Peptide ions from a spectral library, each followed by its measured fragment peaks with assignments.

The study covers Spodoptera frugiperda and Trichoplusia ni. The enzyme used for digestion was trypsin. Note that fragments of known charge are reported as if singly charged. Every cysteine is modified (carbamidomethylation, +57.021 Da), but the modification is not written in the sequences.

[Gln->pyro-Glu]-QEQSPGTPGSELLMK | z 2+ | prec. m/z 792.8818
129.102 / 3 <y1-18>
136.658 / 2
147.113 / 4 <y1>
155.081 / 3 <internal PG>
158.063 / 2
163.438 / 2
165.486 / 3
199.071 / 5
210.124 / 3
228.134 / 12
241.083 / 9 <b2>
256.129 / 24 <internal PGT>
278.153 / 4 <y2>
285.155 / 3
296.964 / 3
369.138 / 20 <b3>
371.151 / 4
391.244 / 5 <y3>
428.179 / 5 <a4>
438.162 / 5 <b4-18>
451.735 / 3
456.175 / 13 <b4>
478.174 / 4
479.263 / 3 <y9-18(2+)>
484.237 / 8
531.302 / 12
556.298 / 4 <y11-18(2+)>
569.333 / 5
597.329 / 6 <internal PGSELL>
608.271 / 4
664.292 / 3
665.301 / 34
874.472 / 100 <y8>
911.060 / 3
1032.552 / 5 <y10>
1111.592 / 4 <y11-18>
1129.596 / 45 <y11>
1157.696 / 4
ID confidence: 99%

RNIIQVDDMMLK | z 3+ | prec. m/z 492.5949
120.081 / 11
129.102 / 9 <y1-18>
129.489 / 5
147.113 / 10 <y1>
196.779 / 6
201.124 / 12
215.138 / 13
229.118 / 34
260.198 / 8 <y2>
265.156 / 7
277.120 / 10
278.121 / 13
281.160 / 9
319.398 / 6
356.240 / 30 <a3>
362.100 / 15 <internal DDM>
384.236 / 100 <b3>
394.244 / 9
403.985 / 11
469.323 / 12 <a4>
497.321 / 79 <b4>
625.381 / 36 <b5>
637.312 / 8 <y5>
752.332 / 34 <y6>
851.403 / 29 <y7>
962.441 / 10 <y8-17>
963.435 / 10
ID confidence: 99%

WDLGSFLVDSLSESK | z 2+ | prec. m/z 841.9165
121.090 / 6
122.172 / 4
126.282 / 5
130.065 / 15
147.112 / 7 <y1>
159.092 / 88 <imm W>
160.093 / 6
178.236 / 34
200.140 / 27
201.125 / 7 <internal SL>
202.086 / 8
230.077 / 27
234.147 / 23 <y2>
274.118 / 10 <a2>
285.088 / 59
302.113 / 88 <b2>
311.896 / 6
398.173 / 8
450.219 / 36 <y4>
488.666 / 8
512.989 / 8
514.232 / 9
542.220 / 8
586.048 / 8
650.338 / 41 <y6>
765.359 / 51 <y7>
864.432 / 78 <y8>
977.521 / 80 <y9>
1018.145 / 7
1124.582 / 51 <y10>
1211.620 / 15 <y11>
1268.641 / 100 <y12>
1326.622 / 10
1381.713 / 47 <y13>
1496.755 / 26 <y14>
ID confidence: 99%

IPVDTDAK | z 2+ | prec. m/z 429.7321
129.103 / 5 <y1-18>
130.087 / 2 <y1-17>
147.113 / 6 <y1>
149.045 / 6
150.046 / 1
167.056 / 10
168.056 / 2
169.134 / 14 <internal PV-28>
183.150 / 3 <a2>
197.129 / 7 <internal PV>
200.140 / 2 <y2-18>
211.144 / 3 <b2>
217.082 / 1 <internal DT>
218.150 / 24 <y2>
225.044 / 2
312.156 / 7 <internal PVD>
324.987 / 2
332.110 / 3 <internal DTD>
333.177 / 3 <y3>
341.017 / 6
342.995 / 4
359.028 / 100
371.205 / 3
403.146 / 3 <internal DTDA>
413.210 / 2
434.225 / 10 <y4>
502.213 / 1
510.221 / 3
528.231 / 20 <internal PVDTD>
531.236 / 2 <y5-18>
549.252 / 27 <y5>
571.275 / 1
589.314 / 2
599.269 / 2 <internal PVDTDA>
602.290 / 3
641.314 / 1 <b6>
648.321 / 28 <y6>
727.362 / 2 <y7-18>
745.374 / 69 <y7>
858.462 / 1 <prec>
ID confidence: 99%